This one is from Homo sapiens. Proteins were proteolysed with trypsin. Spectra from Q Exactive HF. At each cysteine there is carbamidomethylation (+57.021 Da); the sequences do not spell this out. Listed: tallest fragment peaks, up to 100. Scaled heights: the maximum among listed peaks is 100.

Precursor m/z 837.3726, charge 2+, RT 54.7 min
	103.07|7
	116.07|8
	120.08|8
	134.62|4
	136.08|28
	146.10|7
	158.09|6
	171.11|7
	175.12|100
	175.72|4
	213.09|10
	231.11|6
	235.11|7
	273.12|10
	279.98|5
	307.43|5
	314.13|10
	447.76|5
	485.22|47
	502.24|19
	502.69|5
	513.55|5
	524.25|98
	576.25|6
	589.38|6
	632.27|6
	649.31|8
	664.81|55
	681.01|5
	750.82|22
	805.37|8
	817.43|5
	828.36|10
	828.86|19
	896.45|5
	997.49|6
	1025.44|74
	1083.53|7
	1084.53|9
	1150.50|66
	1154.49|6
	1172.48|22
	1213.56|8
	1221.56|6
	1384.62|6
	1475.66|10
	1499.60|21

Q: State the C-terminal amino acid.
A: Arginine, i.e. R.

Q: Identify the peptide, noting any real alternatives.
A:
  (+26)-FGDRFPAMSDAYDR (0.85)

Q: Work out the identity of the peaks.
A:
| m/z | ion |
|---|---|
| 175.12 | y1 |
| 524.25 | y4 |
| 1025.44 | y9 |
| 1172.48 | y10 |
| 664.81 | y11++ |
| 750.82 | y13++ |
| 231.11 | b2 |
| 502.24 | b4 |
| 649.31 | b5 |
| 1150.50 | b10 |
| 1221.56 | b11 |
| 1384.62 | b12 |
| 1499.60 | b13 |
| 158.09 | y1-NH3 |
| 273.12 | y2-NH3 |
| 1154.49 | y10-H2O |
| 485.22 | b4-NH3 |
| 632.27 | b5-NH3 |
| 146.10 | a1 |
| 828.36 | precursor-H2O++ |
| 828.86 | precursor-NH3++ |
| 235.11 | int(AY) |
| 120.08 | F immonium |
| 136.08 | Y immonium |

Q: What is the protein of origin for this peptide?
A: Purine nucleoside phosphorylase (PNP, P00491), residues 155 to 168.

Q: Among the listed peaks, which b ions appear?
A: b2, b4, b5, b10, b11, b12 and b13.